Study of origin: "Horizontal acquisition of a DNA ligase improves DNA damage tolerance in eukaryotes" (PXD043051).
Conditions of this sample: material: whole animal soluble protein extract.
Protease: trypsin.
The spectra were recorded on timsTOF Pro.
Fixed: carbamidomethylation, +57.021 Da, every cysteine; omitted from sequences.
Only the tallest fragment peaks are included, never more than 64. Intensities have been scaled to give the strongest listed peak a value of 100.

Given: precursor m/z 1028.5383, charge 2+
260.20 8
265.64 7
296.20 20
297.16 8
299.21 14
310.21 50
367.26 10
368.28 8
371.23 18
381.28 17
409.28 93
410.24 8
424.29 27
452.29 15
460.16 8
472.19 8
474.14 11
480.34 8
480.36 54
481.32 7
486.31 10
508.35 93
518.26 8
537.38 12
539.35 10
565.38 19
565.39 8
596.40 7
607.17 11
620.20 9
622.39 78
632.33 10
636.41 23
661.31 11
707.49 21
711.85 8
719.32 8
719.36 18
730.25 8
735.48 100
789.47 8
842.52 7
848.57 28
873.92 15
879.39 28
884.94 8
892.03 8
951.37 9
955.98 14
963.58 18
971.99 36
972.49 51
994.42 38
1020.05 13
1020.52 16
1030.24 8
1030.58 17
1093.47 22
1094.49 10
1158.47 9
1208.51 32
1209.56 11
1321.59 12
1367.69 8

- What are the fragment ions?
  260.20 y2, 296.20 internal PVV, 310.21 b3, 371.23 y3-NH3, 409.28 b4, 452.29 internal PVVVG, 480.36 a5, 508.35 b5, 537.38 a6, 565.38 b6, 622.39 b7, 632.33 y5, 661.31 y11++, 719.36 y6, 735.48 b8, 848.57 b9, 873.92 y16++, 879.39 y7, 963.58 b10, 971.99 y18++, 972.49 y18++ isotope, 994.42 y8, 1093.47 y9, 1208.51 y10, 1321.59 y11

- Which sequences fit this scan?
  1. LPVVVGGLLDVDCSEDQIK 0.99

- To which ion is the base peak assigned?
  That's b8 at m/z 735.48, in other words the first 8 residues (LPVVVGGL), charge 1+.

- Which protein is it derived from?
  Clathrin heavy chain (EDS130_LOCUS14754, A0A814GMG4, Adineta ricciae), residues 812 to 830; it is shared, with other genes numbering 3.